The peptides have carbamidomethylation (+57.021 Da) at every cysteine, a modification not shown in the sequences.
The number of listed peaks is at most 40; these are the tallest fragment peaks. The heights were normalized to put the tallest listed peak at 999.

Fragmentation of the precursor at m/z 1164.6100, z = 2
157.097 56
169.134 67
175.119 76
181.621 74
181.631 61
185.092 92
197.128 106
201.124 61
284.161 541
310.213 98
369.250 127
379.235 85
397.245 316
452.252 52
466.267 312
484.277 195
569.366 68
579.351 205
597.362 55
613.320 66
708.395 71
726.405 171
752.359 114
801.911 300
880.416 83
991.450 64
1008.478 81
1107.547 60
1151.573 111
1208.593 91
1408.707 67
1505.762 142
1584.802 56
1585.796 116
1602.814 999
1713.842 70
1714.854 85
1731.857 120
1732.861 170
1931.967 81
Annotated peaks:
ion	m/z
y4	452.252
y7 +GQD	752.359
y8 +Q	880.416
y9 +Q	1008.478
y10 +V	1107.547
y11 +T	1208.593
y13 +SL	1408.707
y14 +P	1505.762
y15 +P	1602.814
y15(2+)	801.911
y16 +E	1731.857
y18 +SI	1931.967
b2 +SP	185.092
b3 +V	284.161
b4 +I	397.245
b5 +S	484.277
b6 +I	597.362
b7 +E	726.405
y9-NH3	991.450
y15-H2O	1584.802
y15-NH3	1585.796
y16-H2O	1713.842
b4-H2O	379.235
b5-H2O	466.267
b6-H2O	579.351
b7-H2O	708.395
a2	157.097
a4	369.250
a6	569.366
internal PV-CO	169.134
internal PV	197.128
internal IS	201.124
internal PVI	310.213
y16-H2O M+1	1714.854
y16 M+1	1732.861
Best match: SPVISIEPPSLTVQQGQDASFK
Chance of being right: 99%
Runners-up: none in contention
Mods: none
Elemental formula: C103H166N26O35
Monoisotopic mass: 2327.2009 Da
Matched intensity: 93%
Order taken from the database: S1-P2, S10-L11, G16-D18, A19-K22

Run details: The material is from Cricetulus griseus. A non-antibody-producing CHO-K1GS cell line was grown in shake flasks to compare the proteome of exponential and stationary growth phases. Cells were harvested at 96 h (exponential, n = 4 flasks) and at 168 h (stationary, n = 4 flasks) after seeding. Cells treated briefly with cycloheximide, pelleted, RIPA lysis with sonication, semi-automated SP3 tryptic digestion; nano-LC C18 (50 cm PepMap) 140 min gradient, Orbitrap Eclipse positive-mode DDA with HCD, Orbitrap MS2. Recorded for this sample: strain: CHO-K1GS (non-antibody producing); material: cell pellet; medium: CD FortiCHO with 4 mM L-glutamine; treatment: cycloheximide before harvest; dose: 100 µg/ml for 5 min; time: 96 h (exponential phase). The digestion used trypsin. Instrument: Orbitrap Eclipse; fragmentation: HCD.